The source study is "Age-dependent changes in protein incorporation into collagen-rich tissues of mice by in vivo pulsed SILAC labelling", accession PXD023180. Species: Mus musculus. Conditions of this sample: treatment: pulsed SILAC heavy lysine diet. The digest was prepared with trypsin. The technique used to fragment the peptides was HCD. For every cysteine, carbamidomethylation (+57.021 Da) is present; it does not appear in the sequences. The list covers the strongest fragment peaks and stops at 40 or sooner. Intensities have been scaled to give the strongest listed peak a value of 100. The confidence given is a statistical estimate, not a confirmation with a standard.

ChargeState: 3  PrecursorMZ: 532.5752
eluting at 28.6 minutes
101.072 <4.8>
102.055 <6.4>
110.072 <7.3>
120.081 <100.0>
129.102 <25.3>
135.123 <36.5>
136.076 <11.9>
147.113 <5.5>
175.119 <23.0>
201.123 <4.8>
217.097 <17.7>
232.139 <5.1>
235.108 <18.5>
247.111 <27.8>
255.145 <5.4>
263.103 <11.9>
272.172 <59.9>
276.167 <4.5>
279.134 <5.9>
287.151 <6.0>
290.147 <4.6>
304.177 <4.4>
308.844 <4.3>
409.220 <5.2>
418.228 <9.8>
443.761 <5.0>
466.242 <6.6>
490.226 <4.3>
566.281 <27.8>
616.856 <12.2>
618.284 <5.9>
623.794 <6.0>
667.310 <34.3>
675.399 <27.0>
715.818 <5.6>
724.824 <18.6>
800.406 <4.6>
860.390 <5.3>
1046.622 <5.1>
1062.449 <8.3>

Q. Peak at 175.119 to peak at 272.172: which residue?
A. It works out to 97.053, which fits proline (P) (residue mass 97.053).

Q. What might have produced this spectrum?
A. FDSDAENPRYEPR, confident, 99%

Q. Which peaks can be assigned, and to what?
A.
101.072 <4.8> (?)
102.055 <6.4> (immonium E)
110.072 <7.3> (?)
120.081 <100.0> (immonium F)
129.102 <25.3> (?)
135.123 <36.5> (?)
136.076 <11.9> (immonium Y)
147.113 <5.5> (?)
175.119 <23.0> (y1)
201.123 <4.8> (?)
217.097 <17.7> (?)
232.139 <5.1> (?)
235.108 <18.5> (a2)
247.111 <27.8> (?)
255.145 <5.4> (y2-NH3)
263.103 <11.9> (b2)
272.172 <59.9> (y2)
276.167 <4.5> (?)
279.134 <5.9> (?)
287.151 <6.0> (?)
290.147 <4.6> (?)
304.177 <4.4> (?)
308.844 <4.3> (?)
409.220 <5.2> (y6++)
418.228 <9.8> (?)
443.761 <5.0> (?)
466.242 <6.6> (y7++)
490.226 <4.3> (?)
566.281 <27.8> (y9++)
616.856 <12.2> (?)
618.284 <5.9> (?)
623.794 <6.0> (y10++)
667.310 <34.3> (y11++)
675.399 <27.0> (?)
715.818 <5.6> (y12-H2O++)
724.824 <18.6> (y12++)
800.406 <4.6> (y6-NH3)
860.390 <5.3> (?)
1046.622 <5.1> (?)
1062.449 <8.3> (?)